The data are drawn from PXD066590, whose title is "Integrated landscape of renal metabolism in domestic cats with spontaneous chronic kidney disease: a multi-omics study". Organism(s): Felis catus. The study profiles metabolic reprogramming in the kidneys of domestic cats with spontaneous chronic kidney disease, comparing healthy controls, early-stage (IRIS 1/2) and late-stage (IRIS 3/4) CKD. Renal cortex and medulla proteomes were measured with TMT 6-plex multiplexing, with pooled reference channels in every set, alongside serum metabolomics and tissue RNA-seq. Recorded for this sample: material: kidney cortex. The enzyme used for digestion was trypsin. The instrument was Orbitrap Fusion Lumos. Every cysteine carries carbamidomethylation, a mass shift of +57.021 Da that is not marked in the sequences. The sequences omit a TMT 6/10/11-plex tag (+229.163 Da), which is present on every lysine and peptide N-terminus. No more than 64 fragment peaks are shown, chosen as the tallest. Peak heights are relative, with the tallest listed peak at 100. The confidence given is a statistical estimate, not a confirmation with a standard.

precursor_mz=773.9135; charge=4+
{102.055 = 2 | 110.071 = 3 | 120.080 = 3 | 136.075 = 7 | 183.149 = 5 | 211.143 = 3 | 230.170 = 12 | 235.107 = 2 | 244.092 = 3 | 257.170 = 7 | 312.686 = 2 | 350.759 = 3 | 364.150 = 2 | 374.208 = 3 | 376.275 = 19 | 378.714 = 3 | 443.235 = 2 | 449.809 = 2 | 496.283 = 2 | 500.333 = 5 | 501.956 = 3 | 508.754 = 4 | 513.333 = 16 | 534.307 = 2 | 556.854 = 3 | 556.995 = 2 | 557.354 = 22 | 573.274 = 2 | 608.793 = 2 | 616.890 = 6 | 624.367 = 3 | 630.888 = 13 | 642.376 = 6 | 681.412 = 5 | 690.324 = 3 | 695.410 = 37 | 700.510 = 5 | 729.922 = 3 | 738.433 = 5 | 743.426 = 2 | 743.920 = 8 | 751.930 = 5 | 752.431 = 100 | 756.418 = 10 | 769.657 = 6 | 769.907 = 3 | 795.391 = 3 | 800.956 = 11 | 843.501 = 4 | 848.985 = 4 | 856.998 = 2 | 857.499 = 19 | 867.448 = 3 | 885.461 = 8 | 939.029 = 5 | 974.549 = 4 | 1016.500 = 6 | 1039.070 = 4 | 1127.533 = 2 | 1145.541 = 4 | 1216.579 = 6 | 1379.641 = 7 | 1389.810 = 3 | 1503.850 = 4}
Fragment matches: 102.055 imm(E), 110.071 imm(H), 120.080 imm(F), 136.075 imm(Y), 183.149 int PI-CO, 211.143 int PI, 230.170 cleaved tag, 235.107 int YA, 244.092 int EN, 257.170 y2++, 312.686 y3-H2O++, 350.759 b2++, 364.150 int YAE, 374.208 int PIY, 376.275 y1, 378.714 y4++, 443.235 y5++, 449.809 b4++, 500.333 b5++, 508.754 y6++, 513.333 y2, 557.354 b6++, 573.274 y7++, 608.793 y8++, 624.367 y3-H2O, 630.888 b7++, 642.376 y3, 690.324 y9++, 695.410 b8++, 700.510 b2, 743.426 b9-H2O++, 743.920 b9-NH3++, 752.431 b9++, 756.418 y4, 769.657 precursor-NH3++++, 769.907 precursor-NH3++++ isotope, 795.391 y11++, 800.956 b10++, 848.985 b11-NH3++, 857.499 b11++, 867.448 y5-H2O, 885.461 y5, 939.029 b12++, 974.549 b13++, 1016.500 y6, 1039.070 b14++, 1127.533 y7-H2O, 1145.541 y7, 1216.579 y8, 1379.641 y9, 1389.810 b8, 1503.850 b9
Best match: LKPTTNFENPIYAEMENEHK (firm)
Molecular formula: C130[13C]12H221N30[15N]3O41S; Monoisotopic mass: 3091.6257 Da; Backbone bonds with an ion: 17 of 19; Organism: Felis catus; Order taken from the database: L1-K2, P3-T4